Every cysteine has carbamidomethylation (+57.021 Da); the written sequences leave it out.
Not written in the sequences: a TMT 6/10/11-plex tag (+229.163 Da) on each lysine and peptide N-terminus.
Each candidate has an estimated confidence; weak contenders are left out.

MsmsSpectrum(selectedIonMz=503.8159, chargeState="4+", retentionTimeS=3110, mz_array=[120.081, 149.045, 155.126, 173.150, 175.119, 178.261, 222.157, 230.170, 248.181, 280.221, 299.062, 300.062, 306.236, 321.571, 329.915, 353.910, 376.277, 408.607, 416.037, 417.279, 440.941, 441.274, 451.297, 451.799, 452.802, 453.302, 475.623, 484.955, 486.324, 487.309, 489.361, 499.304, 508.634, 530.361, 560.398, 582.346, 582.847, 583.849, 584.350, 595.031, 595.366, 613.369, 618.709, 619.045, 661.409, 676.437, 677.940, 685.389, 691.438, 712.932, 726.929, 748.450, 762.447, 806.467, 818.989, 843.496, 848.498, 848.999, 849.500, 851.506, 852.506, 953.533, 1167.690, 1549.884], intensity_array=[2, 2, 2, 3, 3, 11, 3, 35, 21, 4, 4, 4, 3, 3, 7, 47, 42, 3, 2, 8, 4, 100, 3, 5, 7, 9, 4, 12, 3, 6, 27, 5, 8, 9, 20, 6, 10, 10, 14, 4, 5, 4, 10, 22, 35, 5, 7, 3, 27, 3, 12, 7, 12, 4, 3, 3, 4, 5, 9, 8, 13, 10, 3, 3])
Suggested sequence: KKDFDMALK (99%)
Modified residues: only the fixed ones; Chemical formula: C81[13C]16H162N16[15N]4O22S; Calculated monoisotopic mass: 2011.2311 Da; Intensity explained: 58%; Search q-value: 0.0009
Peak identities:
441.274: b5+++
353.910: b3+++
376.277: y1
230.170: whole tag
661.409: b5++
489.361: y2
691.438: y4
560.398: y3
726.929: b6++
762.447: b7++
484.955: b6+++
953.533: y6
530.361: b3++
508.634: b7+++
806.467: y5
818.989: b8++
120.081: imm(F)

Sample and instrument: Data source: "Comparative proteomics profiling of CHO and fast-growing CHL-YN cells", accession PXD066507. The origin of the sample is Cricetulus griseus. The sample: tmt channels: CHO-K1-IgG cells, CHL-YN-IgG cells, lung tissue (triplicates); fraction: 23. The enzyme used for digestion was trypsin. The measurements used Orbitrap Fusion Lumos as the mass spectrometer and HCD for fragmentation.